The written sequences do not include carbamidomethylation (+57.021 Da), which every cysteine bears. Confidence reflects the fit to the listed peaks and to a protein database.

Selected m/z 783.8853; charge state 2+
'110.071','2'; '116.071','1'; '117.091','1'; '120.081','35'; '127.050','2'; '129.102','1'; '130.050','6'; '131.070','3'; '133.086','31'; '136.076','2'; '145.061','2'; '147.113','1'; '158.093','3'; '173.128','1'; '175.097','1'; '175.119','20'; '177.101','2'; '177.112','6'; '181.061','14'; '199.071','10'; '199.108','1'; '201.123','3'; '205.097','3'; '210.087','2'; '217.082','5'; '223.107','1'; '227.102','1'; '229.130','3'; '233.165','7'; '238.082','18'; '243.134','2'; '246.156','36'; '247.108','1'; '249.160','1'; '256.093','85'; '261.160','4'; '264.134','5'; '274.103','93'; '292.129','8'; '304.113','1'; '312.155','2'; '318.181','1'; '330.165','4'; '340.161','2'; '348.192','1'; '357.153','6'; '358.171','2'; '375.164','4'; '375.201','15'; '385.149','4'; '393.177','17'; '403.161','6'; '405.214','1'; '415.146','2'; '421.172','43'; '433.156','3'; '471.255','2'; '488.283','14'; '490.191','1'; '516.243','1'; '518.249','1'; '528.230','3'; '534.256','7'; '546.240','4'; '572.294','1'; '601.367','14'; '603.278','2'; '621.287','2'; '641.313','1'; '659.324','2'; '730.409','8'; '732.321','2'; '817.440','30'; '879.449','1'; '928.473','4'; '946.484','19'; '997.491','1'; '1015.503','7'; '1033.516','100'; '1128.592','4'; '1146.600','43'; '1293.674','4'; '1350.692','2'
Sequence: (ac)-SSGFISESEILEAR (0.99)
PTMs: acetylation on the N-terminus
Monoisotopic mass: 1565.7573 Da
Matched intensity: 84%
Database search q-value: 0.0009
Order taken from the database: none
Peak labels: immonium F 120.08, int. SG-H2O 127.05, b1 130.05, int. SG 145.06, y1-NH3 158.09, int. IS-CO 173.13, y1 175.12, int. GF-CO 177.10, b2-H2O 199.07, int. IS 201.12, int. GF 205.10, b2 217.08, y2-NH3 229.13, int. FI-CO 233.17, int. EI 243.13, y2 246.16, b3-H2O 256.09, int. FI 261.16, b3 274.10, int. SGF 292.13, int. SES 304.11, int. ISE-H2O 312.16, int. GFI 318.18, int. ISE 330.17, int. FIS 348.19, y3-NH3 358.17, y3 375.20, a4 393.18, b4-H2O 403.16, int. SGFI 405.21, b4 421.17, int. SESE 433.16, y4-NH3 471.26, y4 488.28, b5-H2O 516.24, b5 534.26, y5 601.37, b6-H2O 603.28, b6 621.29, y6 730.41, b7-H2O 732.32, y7 817.44, y8-H2O 928.47, y8 946.48, y9-H2O 1015.50, y9 1033.52, y10-H2O 1128.59, y10 1146.60, y11 1293.67, y12 1350.69

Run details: Organisms in this study: Spodoptera frugiperda and Trichoplusia ni. Recorded for this sample: strain: Sf21; material: cells; extract: tryptic peptides, high pH reversed-phase prefractionated; method: MaxQuant Andromeda peak list, HCD FTMS. The enzyme used for digestion was trypsin. The peak lists were processed by MaxQuant, which moves fragments of known charge to their 1+ m/z.